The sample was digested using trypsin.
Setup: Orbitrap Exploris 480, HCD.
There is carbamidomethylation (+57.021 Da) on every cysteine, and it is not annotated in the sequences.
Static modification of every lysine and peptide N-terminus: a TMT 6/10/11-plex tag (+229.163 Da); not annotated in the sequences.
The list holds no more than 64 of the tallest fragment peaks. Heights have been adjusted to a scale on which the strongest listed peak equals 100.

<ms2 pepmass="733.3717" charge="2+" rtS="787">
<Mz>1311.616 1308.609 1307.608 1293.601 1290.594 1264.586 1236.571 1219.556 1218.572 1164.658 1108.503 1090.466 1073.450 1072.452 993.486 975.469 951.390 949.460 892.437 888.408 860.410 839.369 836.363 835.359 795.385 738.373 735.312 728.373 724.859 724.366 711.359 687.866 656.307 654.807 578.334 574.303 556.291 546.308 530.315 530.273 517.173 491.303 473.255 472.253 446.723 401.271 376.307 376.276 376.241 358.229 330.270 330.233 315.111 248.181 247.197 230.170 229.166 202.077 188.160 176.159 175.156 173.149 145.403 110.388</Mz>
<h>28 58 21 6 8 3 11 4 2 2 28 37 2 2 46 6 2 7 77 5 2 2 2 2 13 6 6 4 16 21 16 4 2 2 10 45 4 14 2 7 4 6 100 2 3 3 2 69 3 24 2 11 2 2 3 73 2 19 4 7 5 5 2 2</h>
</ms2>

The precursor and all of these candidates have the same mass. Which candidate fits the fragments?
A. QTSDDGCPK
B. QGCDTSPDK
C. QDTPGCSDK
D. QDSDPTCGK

C, which is QDTPGCSDK. Matched b and y ions: 5 for A, 5 for B, 14 for C and 6 for D.

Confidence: firm, 99%
Ions assigned: intact tag = 230.170; int. PGC = 315.111; a1 = 330.233; b1 = 358.229; y1 = 376.276; y6++ = 446.723; b2 = 473.255; y2 = 491.303; int. PGCSD = 517.173; a3 = 546.308; b3-H2O = 556.291; b3 = 574.303; y3 = 578.334; precursor-H2O++ = 724.366; precursor-NH3++ = 724.859; b5 = 728.373; y5 = 795.385; a6 = 860.410; b6 = 888.408; y6 = 892.437; y7-H2O = 975.469; y7 = 993.486; b8-H2O = 1072.452; b8-H2O isotope = 1073.450; b8 = 1090.466; y8 = 1108.503